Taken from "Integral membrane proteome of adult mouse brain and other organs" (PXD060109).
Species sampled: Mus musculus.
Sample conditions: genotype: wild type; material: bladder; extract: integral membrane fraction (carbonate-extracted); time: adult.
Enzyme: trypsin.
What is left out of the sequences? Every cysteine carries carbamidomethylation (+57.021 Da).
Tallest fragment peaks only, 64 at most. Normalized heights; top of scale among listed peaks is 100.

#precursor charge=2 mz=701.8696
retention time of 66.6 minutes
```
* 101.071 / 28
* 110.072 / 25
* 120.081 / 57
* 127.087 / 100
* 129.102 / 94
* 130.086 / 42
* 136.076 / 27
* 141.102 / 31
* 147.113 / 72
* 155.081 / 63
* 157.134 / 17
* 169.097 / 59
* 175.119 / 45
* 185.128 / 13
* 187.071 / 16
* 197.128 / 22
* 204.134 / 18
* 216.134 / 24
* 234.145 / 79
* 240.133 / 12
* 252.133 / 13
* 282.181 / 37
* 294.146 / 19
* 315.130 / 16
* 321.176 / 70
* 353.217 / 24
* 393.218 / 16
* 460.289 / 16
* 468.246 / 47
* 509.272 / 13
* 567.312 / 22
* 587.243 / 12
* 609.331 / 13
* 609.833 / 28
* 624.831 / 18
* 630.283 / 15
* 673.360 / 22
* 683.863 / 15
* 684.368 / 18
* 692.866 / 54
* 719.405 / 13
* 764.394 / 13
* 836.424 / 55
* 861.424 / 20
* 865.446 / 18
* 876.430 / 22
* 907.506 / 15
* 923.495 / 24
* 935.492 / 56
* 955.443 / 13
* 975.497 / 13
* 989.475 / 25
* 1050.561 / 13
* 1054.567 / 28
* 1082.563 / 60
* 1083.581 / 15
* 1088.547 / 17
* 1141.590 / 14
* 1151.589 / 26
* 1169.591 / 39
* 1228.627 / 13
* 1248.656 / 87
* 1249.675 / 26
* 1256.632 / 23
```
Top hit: GPPLDRAEVFSSK
How sure: high
Could also be: none
PTMs: none
Chemical formula: C62H99N17O20
Calculated mass: 1401.7252 Da
Explained intensity: 59%
Backbone bonds with an ion: 9 of 12
Source protein: Uroplakin-3a (Upk3a, Q9JKX8)
Protein's organism: Mus musculus
Precursor neutral mass: 1401.725 Da
Stretches of unproven order: L4-D5, R6-E8
Matched peaks: 147.113 = y1+, 234.145 = y2+, 321.176 = y3+, 468.246 = y4+, 567.312 = y5+, 923.495 = y8+, 1248.656 = y11+, 624.831 = y11++, 673.360 = y12++, 155.081 = b2+, 252.133 = b3+, 836.424 = b8+, 935.492 = b9+, 1082.563 = b10+, 1169.591 = b11+, 1256.632 = b12+, 129.102 = y1-H2O+, 130.086 = y1-NH3+, 216.134 = y2-H2O+, 127.087 = a2+, 1054.567 = a10+, 1141.590 = a11+, 1228.627 = a12+, 692.866 = prec-H2O++, 120.081 = imm F